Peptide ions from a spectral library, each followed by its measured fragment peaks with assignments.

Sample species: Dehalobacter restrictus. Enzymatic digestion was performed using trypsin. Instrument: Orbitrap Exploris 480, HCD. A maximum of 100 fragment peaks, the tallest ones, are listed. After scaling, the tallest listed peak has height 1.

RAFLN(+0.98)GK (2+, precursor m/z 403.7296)
```
110.0712  0.12
112.0868  0.06 "imm R-NH3"
115.0865  0.02
116.0704  0.03
120.0807  0.09 "imm F"
127.0502  0.03
129.1022  0.77 "y_1-H2O"
130.0862  0.42 "y_1-NH3"
136.0754  0.03
141.0656  0.02
141.1021  0.06
143.1173  0.02
145.0603  0.02
147.1127  0.45 "y_1"
157.0967  0.02
157.1085  0.07
158.0924  0.10
169.0605  0.03
169.0973  0.06
173.1280  0.02
175.1189  0.30
183.1136  0.02
183.1238  0.06
186.1237  0.18 "y_2-H2O"
187.1076  0.10 "y_2-NH3"
199.1803  0.03
200.1503  0.03 "a_2"
201.1230  0.05 "internal LN(+0.98)-CO"
204.1219  0.02
204.1343  1.00 "y_2"
204.1471  0.02
211.1077  0.02
211.1189  0.05 "b_2-NH3"
214.1181  0.02
215.1387  0.02
228.1459  0.07 "b_2"
229.1185  0.06 "internal LN(+0.98)"
233.1640  0.02
246.1562  0.02
246.1807  0.04
256.1294  0.03
257.1607  0.02
273.1548  0.02
274.1877  0.30
283.1401  0.07
284.1240  0.02
288.2039  0.02
301.1501  0.07 "y_3-H2O"
302.1339  0.03 "y_3-NH3"
316.1642  0.04
319.1612  0.27 "y_3"
331.1945  0.02
347.1742  0.02
347.2188  0.10 "a_3"
358.1868  0.05 "b_3-NH3"
368.1933  0.06
368.2341  0.04
374.2314  0.03
375.2136  0.30 "b_3"
385.2190  0.11
386.2066  0.04
386.2134  0.04
392.2415  0.02
394.7241  0.29 "p-H2O^2+"
395.7209  0.02
414.2329  0.02 "y_4-H2O"
425.7481  0.07
431.7477  0.02
432.2444  0.04 "y_4"
443.2747  0.04
460.3026  0.45 "a_4"
471.2704  0.06 "b_4-NH3"
487.3135  0.02
488.2971  0.38 "b_4"
490.2897  0.02
505.3264  0.08
506.3077  0.16
514.3128  0.04
515.2549  0.04
524.2795  0.02
531.3394  0.21
557.3164  0.04
579.2521  0.03
579.3090  0.02 "y_5"
586.2986  0.14 "b_5-NH3"
603.3242  0.99 "b_5"
603.3896  0.02
604.2658  0.02
606.3157  0.02
628.3400  0.04
632.3509  0.18 "a_6"
642.3333  0.04 "b_6-H2O"
643.3199  0.04 "b_6-NH3"
650.3497  0.03 "y_6"
659.3585  0.04
660.3452  0.33 "b_6"
671.3466  0.03
677.3693  0.04
678.3570  0.11
692.3365  0.03
```
Conf.: 0.99

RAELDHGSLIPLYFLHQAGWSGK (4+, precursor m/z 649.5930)
```
110.0712  0.86 "imm H"
120.0807  0.82 "imm F"
129.0658  0.09
129.1021  0.35 "y_1-H2O"
130.0652  0.16
130.0861  0.21 "y_1-NH3"
136.0756  0.65 "imm Y"
147.1127  0.38 "y_1"
150.0583  0.15
159.0917  0.15 "imm W"
159.1129  0.10
169.1335  0.11
171.1129  0.12
171.1492  0.34
173.1283  0.42
175.1190  0.24
180.1019  0.12
183.1131  0.14
183.1492  0.40
185.1649  0.23
187.1080  0.10 "y_2-NH3"
197.1285  0.16
199.1444  0.10
199.1809  0.13
200.1396  0.09
201.1236  0.59
204.1343  0.15 "y_2"
211.1443  0.38
213.1602  0.17
215.1391  0.14
227.1756  0.12
228.1346  0.13
235.1196  0.10
240.1344  0.11 "internal GSL-H2O"
243.1344  0.10
244.0933  0.10
244.1660  0.09
247.1085  0.11
258.1457  0.13 "internal GSL"
261.1270  0.11
263.1407  0.12
282.1816  0.70
291.1663  0.18 "y_3"
300.1923  0.29
343.2339  0.39
347.6848  0.11
350.1458  0.11
359.1703  0.10
361.6830  0.23 "b_6^2+"
374.2079  0.18 "internal PLY"
390.1944  0.30 "b_7^2+"
413.1460  0.23
424.7043  0.33 "b_8-H2O^2+"
431.1559  0.21
433.7091  0.78 "b_8^2+"
435.7133  0.12 "y_8^2+"
467.2478  0.12
476.2545  0.34
478.2047  0.09
480.3290  0.10
481.2460  0.42 "b_9-H2O^2+"
490.2517  0.58 "b_9^2+"
521.2769  0.10 "internal PLYF"
532.7943  0.14
534.2666  0.17 "y_5"
546.7935  0.40 "b_10^2+"
578.2241  0.11
585.2975  0.51 "b_5"
591.2883  0.26
595.3217  0.10 "b_11^2+"
603.3502  0.59
605.3044  0.16 "y_6"
643.2863  0.35
645.3378  0.09 "p-NH3^4+"
647.3170  0.11 "y_11^2+"
651.3077  0.11
651.8621  0.22 "b_12^2+"
664.3275  0.12
695.4214  0.14
702.4229  0.20
716.3422  0.12 "y_7-NH3"
722.3405  0.09
733.3622  0.18 "y_7"
738.3550  0.21
740.3386  1.00
752.3893  0.31 "y_13^2+"
752.8914  0.36 "y_13^2+ M+1"
851.4403  0.12
870.4214  0.35 "y_8"
887.4066  0.66
979.5016  0.09 "b_9"
983.4968  0.12 "y_9"
1000.4911  0.41
1014.4943  0.10
1037.5387  0.19
1092.5785  0.23 "b_10"
1098.5760  0.17
1099.5768  0.35
1130.5697  0.12 "y_10"
1186.5942  0.22
```
Conf.: 0.99

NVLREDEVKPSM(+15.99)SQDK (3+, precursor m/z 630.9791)
```
110.0712  0.03
129.1021  1.00 "y_1-H2O"
130.0863  0.07 "y_1-NH3"
141.1021  0.02
143.1173  0.01
147.1125  0.09 "y_1"
157.0970  0.01 "internal PS-CO"
169.0972  0.01
175.1190  0.05
185.0921  0.02 "internal PS"
186.1237  0.16 "a_2"
214.1185  0.05 "b_2"
226.1188  0.02
228.1708  0.04 "internal VK"
262.1398  0.05 "y_2"
332.1272  0.02 "internal PSM(+15.99)"
372.1876  0.02 "y_3-H2O"
372.6795  0.09 "y_7-CH4SO^2+"
390.1983  0.02 "y_3"
390.6916  0.02
395.6734  0.01 "y_7-H2O^2+"
404.6788  0.19 "y_7^2+"
404.7109  0.01
436.1861  0.01
436.7261  0.04 "y_8-CH4SO^2+"
455.2122  0.01
460.2116  0.01
468.7260  0.06 "y_8^2+"
477.2306  0.07 "y_4"
483.2206  0.01
483.3038  0.01 "b_4"
490.7295  0.02
492.8003  0.02
514.2635  0.01 "internal LRED"
518.2629  0.01 "y_9^2+"
547.2204  0.01 "internal PSM(+15.99)SQ"
560.2673  0.04 "y_5-CH4SO"
567.2751  0.01
590.8169  0.05 "b_10^2+"
596.2965  0.02
596.6255  0.03
598.2485  0.05
598.3038  0.01
603.9741  0.03
609.6455  0.13 "p-CH4SO^3+"
609.7020  0.01
612.3433  0.02 "b_5"
613.3365  0.02
616.2581  0.01
617.0018  0.02
620.3344  0.02
624.2687  0.03 "y_5"
624.9800  0.02 "p-H2O^3+"
625.3166  0.03 "p-H2O^3+ M+1"
625.6719  0.02
626.0023  0.07
643.3052  0.04
644.3747  0.02
647.2994  0.07 "y_6-CH4SO"
661.3731  0.02
662.2455  0.06 "internal PSM(+15.99)SQD"
675.8539  0.01
680.2582  0.02
710.3492  0.02 "b_6-NH3"
711.2953  0.09 "y_6"
721.2877  0.01
726.3400  0.05
727.3751  0.16 "b_6"
742.3704  0.02 "b_13-H2O^2+"
744.3512  0.44 "y_7-CH4SO"
751.3778  0.01
752.3620  0.01
757.3906  0.01
759.8878  0.02
790.3369  0.05 "y_7-H2O"
803.4099  0.01
807.4089  0.03
808.3481  0.49 "y_7"
828.4191  0.05 "a_7"
830.9041  0.01 "y_14-NH3^2+"
839.3981  0.05
839.9138  0.02
840.9216  0.02
845.9584  0.02
851.4327  0.01
856.4147  0.59 "b_7"
860.4514  0.02
864.4092  0.01
870.4664  0.06
872.4522  0.03 "y_8-CH4SO"
872.9124  0.02 "b_15^2+"
873.4325  0.02
882.4265  0.01
927.4877  0.12 "a_8"
936.4503  0.03 "y_8"
938.4548  0.03 "b_8-NH3"
955.4828  0.44 "b_8"
972.5138  0.06
979.5209  0.01
1083.5773  0.21 "b_9"
```
Conf.: 0.99